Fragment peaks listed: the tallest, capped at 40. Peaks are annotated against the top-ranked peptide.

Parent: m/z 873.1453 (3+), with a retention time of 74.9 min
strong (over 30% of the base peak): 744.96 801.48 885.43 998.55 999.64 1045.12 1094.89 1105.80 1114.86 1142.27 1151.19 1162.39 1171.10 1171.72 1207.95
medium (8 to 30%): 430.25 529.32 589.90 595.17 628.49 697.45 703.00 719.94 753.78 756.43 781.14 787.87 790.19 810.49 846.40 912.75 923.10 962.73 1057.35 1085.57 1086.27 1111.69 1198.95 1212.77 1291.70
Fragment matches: 430.25 y(4)+; 529.32 y(5)+; 628.49 y(6)+; 756.43 y(7)+; 885.43 y(8)+; 998.55 y(9)+; 1111.69 y(10)+; 1212.77 y(11)+; 912.75 y(16)++; 1057.35 y(18)++; 1114.86 y(19)++; 1171.10 y(20)++; 781.14 y(20)+++; 589.90 b(9)++; 1291.70 b(10)+; 753.78 b(12)++; 810.49 b(13)++; 1045.12 b(17)++; 1094.89 b(18)++; 1151.19 b(19)++; 1207.95 b(20)++; 744.96 b(12)-H2O++; 801.48 b(13)-H2O++; 1085.57 b(18)-H2O++; 1142.27 b(19)-H2O++; 999.64 y(9)+ M+1
Peptide call: YLIDC[Carbamidomethyl]EVERINTILEQVVILGK
ID confidence: firm, 99%
Mods: carbamidomethylation on C5; Molecular formula: C117H197N29O36S; Error: -2.1 ppm; Matched intensity: 74%; Backbone bonds with an ion: 16 of 21; Neutral mass: 2616.414 Da; Order not shown by the fragments: Y1-L2, C5-E6, V7-R9, G21-K22

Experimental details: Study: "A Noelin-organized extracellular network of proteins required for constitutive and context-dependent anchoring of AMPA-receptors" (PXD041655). Species in the dataset: Mus musculus and Rattus norvegicus. Digestion: trypsin. The experiment used CID for fragmentation. Fragments were measured at unit resolution, so match them within 0.5 m/z.